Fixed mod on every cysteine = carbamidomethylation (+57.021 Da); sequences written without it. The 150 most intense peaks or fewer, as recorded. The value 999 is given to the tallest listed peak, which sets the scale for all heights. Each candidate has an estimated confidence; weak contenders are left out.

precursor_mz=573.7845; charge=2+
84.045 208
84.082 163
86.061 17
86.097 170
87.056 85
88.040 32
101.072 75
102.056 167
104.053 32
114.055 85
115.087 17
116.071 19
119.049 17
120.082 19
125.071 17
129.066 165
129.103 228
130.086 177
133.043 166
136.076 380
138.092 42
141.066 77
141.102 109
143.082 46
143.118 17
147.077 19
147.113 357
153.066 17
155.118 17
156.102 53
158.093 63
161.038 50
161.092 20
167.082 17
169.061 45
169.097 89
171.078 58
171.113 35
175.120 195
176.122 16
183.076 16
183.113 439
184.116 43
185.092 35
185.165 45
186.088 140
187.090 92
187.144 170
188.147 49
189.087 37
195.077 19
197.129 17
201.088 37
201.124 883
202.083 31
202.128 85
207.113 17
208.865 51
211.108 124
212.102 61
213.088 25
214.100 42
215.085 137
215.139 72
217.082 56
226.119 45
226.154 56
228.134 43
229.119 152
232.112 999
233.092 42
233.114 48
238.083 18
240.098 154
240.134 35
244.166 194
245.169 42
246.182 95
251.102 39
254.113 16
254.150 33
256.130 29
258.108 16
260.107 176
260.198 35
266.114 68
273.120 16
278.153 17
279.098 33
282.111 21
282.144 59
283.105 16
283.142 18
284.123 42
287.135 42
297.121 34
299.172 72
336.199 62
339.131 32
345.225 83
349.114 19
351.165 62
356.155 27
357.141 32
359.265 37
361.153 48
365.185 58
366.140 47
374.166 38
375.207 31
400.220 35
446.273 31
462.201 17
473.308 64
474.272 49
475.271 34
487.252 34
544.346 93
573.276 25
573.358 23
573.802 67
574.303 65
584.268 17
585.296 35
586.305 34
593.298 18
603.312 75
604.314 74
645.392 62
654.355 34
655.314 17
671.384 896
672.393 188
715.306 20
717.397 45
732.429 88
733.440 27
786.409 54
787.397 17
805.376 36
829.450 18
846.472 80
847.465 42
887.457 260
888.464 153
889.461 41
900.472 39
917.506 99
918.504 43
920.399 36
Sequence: CVTDPQTGLR
Assignment confidence: 0.99
Theoretical neutral mass: 1145.5499 Da
Precursor mass error: +4.0 ppm
Intensity explained: 32%
Backbone bonds with an ion: 6 of 9
Species: Felis catus
Precursor neutral mass: 1145.554 Da
Residues the ladder does not order: C1-V2, P5-Q6, G8-L9
Fragment assignments:
- 232.112: a2
- 671.384: y6
- 887.457: y8
- 84.045: Q-NH3 immonium
- 175.120: y1
- 672.393: y6 iso1
- 260.107: b2
- 86.097: L/I immonium
- 133.043: a1
- 888.464: y8 iso1
- 345.225: y3
- 101.072: Q immonium
- 158.093: y1-NH3
- 336.199: y6++
- 786.409: y7
- 361.153: b3
- 233.114: a2 iso1
- 287.135: int(QTG)
- 889.461: y8 iso2
- 400.220: int(QTGL)
- 654.355: y6-NH3
- 88.040: D immonium
- 446.273: y4
- 176.122: y1 iso1
Probably mixed in: EVANSTANLVK, charge 2, m/z 573.31; its peaks: y1 147.113, b2 229.119, y2 246.182, y3 359.265, y4 473.308, y5 544.346, y6 645.392, y7 732.429, y8 846.472, y9 917.506

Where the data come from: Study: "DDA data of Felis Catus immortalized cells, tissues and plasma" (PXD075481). The sample material stems from Felis catus. Sample conditions: material: brain tissue; health: healthy. Proteolysis: trypsin. Instrument used: Q Exactive HF. Fragmentation used: HCD.